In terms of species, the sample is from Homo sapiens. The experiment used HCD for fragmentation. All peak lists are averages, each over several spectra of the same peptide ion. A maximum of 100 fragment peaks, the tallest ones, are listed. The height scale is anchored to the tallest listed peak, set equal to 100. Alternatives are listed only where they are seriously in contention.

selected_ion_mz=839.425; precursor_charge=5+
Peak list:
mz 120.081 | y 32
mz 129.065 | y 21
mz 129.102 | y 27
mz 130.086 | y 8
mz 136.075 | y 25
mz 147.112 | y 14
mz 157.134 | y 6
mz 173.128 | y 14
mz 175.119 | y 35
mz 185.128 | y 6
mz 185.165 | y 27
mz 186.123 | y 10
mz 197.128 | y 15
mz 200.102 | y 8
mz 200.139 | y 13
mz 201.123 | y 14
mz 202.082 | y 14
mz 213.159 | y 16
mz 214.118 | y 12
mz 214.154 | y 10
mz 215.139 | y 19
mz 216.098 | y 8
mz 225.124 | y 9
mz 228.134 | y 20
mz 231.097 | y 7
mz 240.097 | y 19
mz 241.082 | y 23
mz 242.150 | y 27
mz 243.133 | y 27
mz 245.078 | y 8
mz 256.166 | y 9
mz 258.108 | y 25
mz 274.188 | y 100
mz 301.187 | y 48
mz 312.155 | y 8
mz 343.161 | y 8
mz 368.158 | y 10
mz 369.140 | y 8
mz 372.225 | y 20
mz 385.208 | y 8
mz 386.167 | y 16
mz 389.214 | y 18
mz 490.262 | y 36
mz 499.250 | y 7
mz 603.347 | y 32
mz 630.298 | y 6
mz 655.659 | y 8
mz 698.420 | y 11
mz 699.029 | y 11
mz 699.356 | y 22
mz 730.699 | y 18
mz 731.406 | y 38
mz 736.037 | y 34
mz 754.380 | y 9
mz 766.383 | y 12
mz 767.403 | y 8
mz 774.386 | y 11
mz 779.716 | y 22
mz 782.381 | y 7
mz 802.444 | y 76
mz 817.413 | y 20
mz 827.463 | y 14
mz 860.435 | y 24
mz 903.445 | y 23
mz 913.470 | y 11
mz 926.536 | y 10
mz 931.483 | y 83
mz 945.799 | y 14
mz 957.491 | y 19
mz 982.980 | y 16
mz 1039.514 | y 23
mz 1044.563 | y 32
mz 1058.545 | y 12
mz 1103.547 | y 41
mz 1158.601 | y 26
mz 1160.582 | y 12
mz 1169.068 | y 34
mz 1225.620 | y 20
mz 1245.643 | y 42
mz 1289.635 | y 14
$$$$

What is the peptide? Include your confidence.
AALEKSLEDTKNRYC(+57.02)GQLQMIQEQISNLEAQITDVR
Reliability: confident, 99%

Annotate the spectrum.
274.188: y2
931.483: y8
802.444: y7
1245.643: y11
1103.547: b19++
731.406: y6
490.262: y4
175.119: y1
736.037: b19+++
1169.068: b20++
1044.563: y9
603.347: y5
242.150: int QL
243.133: int LE
136.075: imm Y
258.108: int QE
1039.514: b18++
779.716: b20+++
1225.620: b21++
817.413: b21+++
228.134: int NL
240.097: int QE-H2O
215.139: int IT
957.491: b9
389.214: y3
982.980: b17++
386.167: int QEQ
197.128: int IT-H2O
202.082: int SN
173.128: int SL-CO
945.799: b24+++
1289.635: b22++
201.123: int SL
200.139: int NL-CO
1058.545: b10
913.470: y8-H2O
368.158: int QEQ-H2O
214.154: int QL-CO
256.166: b3
225.124: int LE-H2O
245.078: int ED
655.659: b17+++
385.208: b4
200.102: int AQ
499.250: int IQEQ
157.134: int AL-CO
185.128: int AL

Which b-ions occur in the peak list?
b3, b4, b9, b10, b17, b18, b19, b20, b21, b22 and b24.

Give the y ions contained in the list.
y1, y2, y3, y4, y5, y6, y7, y8, y9 and y11.

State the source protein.
Keratin, type I cytoskeletal 9 (KRT9, P35527), residues 392 to 427.

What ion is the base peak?
The m/z 274.188 peak is y2, meaning the last 2 residues (VR), charge 1+.